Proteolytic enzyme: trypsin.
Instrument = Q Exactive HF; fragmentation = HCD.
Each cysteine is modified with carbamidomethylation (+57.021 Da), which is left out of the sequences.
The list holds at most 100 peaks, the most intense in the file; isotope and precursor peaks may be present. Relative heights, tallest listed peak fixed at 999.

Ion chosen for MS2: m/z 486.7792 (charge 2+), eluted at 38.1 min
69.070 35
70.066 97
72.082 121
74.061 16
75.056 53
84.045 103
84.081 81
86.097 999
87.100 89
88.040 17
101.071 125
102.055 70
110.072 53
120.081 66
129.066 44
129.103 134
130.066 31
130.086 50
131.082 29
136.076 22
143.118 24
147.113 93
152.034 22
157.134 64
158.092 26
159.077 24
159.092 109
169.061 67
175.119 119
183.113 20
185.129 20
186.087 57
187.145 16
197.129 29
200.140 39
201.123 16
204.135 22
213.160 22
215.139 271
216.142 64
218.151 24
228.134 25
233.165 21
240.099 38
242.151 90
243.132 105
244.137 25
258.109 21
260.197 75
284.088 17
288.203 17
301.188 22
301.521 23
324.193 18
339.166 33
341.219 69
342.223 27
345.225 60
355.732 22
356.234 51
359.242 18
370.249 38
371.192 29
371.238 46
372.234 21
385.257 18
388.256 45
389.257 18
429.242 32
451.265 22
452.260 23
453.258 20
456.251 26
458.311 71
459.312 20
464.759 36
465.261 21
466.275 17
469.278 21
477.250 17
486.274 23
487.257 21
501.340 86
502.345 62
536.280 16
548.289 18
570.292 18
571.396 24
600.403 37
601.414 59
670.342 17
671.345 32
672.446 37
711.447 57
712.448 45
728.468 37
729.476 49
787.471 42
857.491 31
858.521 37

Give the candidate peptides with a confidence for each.
GQDTIIGLR, high, 99%

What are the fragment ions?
{"74.061": "imm. T", "84.045": "imm. Q-NH3", "86.097": "imm. L/I", "87.100": "imm. L/I 13C", "88.040": "imm. D", "101.071": "imm. Q", "158.092": "a2", "169.061": "b2-NH3", "175.119": "y1", "186.087": "b2", "284.088": "b3-NH3", "288.203": "y2", "345.225": "y3", "458.311": "y4", "459.312": "y4 13C", "571.396": "y5", "672.446": "y6", "787.471": "y7"}